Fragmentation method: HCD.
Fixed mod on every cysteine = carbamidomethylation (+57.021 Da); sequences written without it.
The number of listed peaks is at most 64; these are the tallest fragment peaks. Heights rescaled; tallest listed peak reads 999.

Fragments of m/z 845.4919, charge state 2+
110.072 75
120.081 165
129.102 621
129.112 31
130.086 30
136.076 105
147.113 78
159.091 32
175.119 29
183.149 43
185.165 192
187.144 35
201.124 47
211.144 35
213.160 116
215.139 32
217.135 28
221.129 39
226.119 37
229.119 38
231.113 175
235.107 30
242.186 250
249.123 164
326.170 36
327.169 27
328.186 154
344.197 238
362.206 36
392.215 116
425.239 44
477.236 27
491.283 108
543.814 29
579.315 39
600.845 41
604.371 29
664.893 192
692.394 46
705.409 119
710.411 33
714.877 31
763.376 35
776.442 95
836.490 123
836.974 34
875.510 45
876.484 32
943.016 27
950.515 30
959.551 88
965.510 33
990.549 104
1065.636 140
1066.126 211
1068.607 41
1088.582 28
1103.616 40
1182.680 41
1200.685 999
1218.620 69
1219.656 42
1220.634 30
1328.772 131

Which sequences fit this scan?
FTIKPLDVATIVSSAK, firm, 99%

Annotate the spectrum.
- 120.081: immonium F
- 129.102: y1-H2O
- 130.086: y1-NH3
- 147.113: y1
- 183.149: internal-PL-CO
- 185.165: internal-IV-CO
- 187.144: internal-TI-CO
- 201.124: y2-NH3
- 211.144: internal-PL
- 213.160: internal-IV
- 215.139: internal-TI
- 221.129: a2
- 229.119: internal-LD
- 231.113: b2-H2O
- 242.186: internal-IK
- 249.123: b2
- 326.170: internal-PLD
- 328.186: internal-LDV
- 344.197: b3-H2O
- 362.206: b3
- 392.215: y4
- 425.239: internal-PLDV
- 491.283: y5
- 543.814: b10++
- 600.845: y12++
- 604.371: y6
- 664.893: y13++
- 705.409: y7
- 776.442: y8
- 836.490: prec-H2O++
- 836.974: prec-NH3++
- 875.510: y9
- 990.549: y10
- 1068.607: b10-H2O
- 1103.616: y11
- 1182.680: b11-NH3
- 1200.685: y12
- 1328.772: y13

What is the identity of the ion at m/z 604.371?
The peak at m/z 604.371 is y6: the last 6 residues (IVSSAK), charge 1+.